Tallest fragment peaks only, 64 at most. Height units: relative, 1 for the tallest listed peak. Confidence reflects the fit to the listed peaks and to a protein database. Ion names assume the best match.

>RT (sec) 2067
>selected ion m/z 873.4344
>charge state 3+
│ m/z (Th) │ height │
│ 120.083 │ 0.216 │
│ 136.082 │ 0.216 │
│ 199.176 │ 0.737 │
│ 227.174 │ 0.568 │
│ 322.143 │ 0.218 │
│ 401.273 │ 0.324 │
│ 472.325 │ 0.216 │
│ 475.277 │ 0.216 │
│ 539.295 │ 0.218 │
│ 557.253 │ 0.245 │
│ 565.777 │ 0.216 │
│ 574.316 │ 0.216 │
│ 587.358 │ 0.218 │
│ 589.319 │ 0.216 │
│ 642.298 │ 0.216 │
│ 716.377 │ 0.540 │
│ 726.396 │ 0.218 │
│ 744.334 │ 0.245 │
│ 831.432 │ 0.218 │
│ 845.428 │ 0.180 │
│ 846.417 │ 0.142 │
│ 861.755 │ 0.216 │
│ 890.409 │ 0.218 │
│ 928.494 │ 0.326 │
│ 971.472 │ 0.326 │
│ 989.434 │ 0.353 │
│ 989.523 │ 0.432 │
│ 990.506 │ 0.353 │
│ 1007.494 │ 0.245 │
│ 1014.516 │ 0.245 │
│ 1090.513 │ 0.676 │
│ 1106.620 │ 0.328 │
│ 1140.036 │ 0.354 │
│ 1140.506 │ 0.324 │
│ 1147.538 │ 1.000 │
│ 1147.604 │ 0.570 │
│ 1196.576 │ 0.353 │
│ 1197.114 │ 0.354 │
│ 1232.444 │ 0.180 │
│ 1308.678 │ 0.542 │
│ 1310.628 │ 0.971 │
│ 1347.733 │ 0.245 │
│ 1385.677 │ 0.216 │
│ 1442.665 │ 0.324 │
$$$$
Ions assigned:
472.325,y4
587.358,y5
831.432,y7
1147.538,y11
1310.628,y12
1140.036,y20 2+
1196.576,y21 2+
227.174,b2
1106.620,b9
589.319,b10 2+
1308.678,b11
971.472,y9-H2O
565.777,y11-NH3 2+
1007.494,b18-H2O 2+
322.143,internal YGT
Putative peptide: LLLVC[+57.0215]QLHEAMYGTGTDEDALIR
Match probability: 90%
Alternative assignments: n/a
PTMs: carbamidomethylation on C5; Calculated mass: 2617.2880 Da; Precursor error: -2.5 ppm; Cleavages seen: 9 of 22; Residues the ladder does not order: V4-E9, G13-T16, D17-E18, A20-R23

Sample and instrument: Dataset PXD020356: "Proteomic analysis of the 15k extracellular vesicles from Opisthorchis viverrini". The material is from Opisthorchis viverrini. The study characterises the proteome of the larger extracellular vesicles (microvesicles pelleting at 15,000 g) released by the liver fluke Opisthorchis viverrini. Vesicles were split into surface-exposed peptides, luminal cargo and membrane-associated proteins, and each fraction was analysed by LC-MS/MS. Sample conditions: material: extracellular vesicles pelleting at 15,000 g (microvesicles); extract: EV cargo (luminal) proteins. Proteins were digested with trypsin. The data come from TripleTOF 6600.